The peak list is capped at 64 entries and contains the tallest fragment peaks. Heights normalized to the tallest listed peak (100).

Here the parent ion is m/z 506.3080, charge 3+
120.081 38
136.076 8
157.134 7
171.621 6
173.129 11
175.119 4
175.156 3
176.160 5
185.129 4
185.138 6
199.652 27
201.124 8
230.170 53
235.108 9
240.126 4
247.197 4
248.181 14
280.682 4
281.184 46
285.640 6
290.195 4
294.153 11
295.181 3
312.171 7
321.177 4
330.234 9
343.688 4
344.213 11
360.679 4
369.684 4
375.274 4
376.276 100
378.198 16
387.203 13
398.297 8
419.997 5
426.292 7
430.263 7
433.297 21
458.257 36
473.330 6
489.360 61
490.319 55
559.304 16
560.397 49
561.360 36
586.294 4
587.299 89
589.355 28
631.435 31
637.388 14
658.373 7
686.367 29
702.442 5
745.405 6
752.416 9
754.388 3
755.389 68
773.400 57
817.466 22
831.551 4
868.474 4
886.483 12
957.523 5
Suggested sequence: [TMT6plex]-NNEVSLAALK[TMT6plex], probability 0.99
Mods: a TMT 6/10/11-plex tag on the N-terminus and a TMT 6/10/11-plex tag on K10
Elemental formula: C61[13C]8H119N15[15N]2O20
Calculated mass: 1515.9026 Da
Intensity explained: 58%
Protein: Protein MON2 homolog (MON2, Q7Z3U7)
Protein positions: 1158-1167
Organism: Homo sapiens
Measured neutral mass: 1515.902 Da
Peak assignments: internal LA-CO 157.134, internal SL-CO 173.129, internal LA 185.129, internal SL 201.124, tag ion 230.170, b(1) 344.213, y(1) 376.276, a(2) 430.263, b(2) 458.257, y(2) 489.360, a(3) 559.304, y(3) 560.397, b(3) 587.299, y(4) 631.435, a(4) 658.373, b(4) 686.367, a(5) 745.405, b(5)-H2O 755.389, b(5) 773.400, y(6) 831.551, b(6)-H2O 868.474, b(6) 886.483, b(7) 957.523

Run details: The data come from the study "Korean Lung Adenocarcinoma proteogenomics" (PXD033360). This sample is of Homo sapiens origin. Experimental condition: material: lung tissue; clinical group: never-smoker lung adenocarcinoma without EGFR or ALK alteration; extract: tryptic peptides, high-pH reversed-phase fraction, global proteome; fraction: 23. Proteins were cut into peptides with trypsin. The mass spectrometer used was Q Exactive, with HCD as the fragmentation method.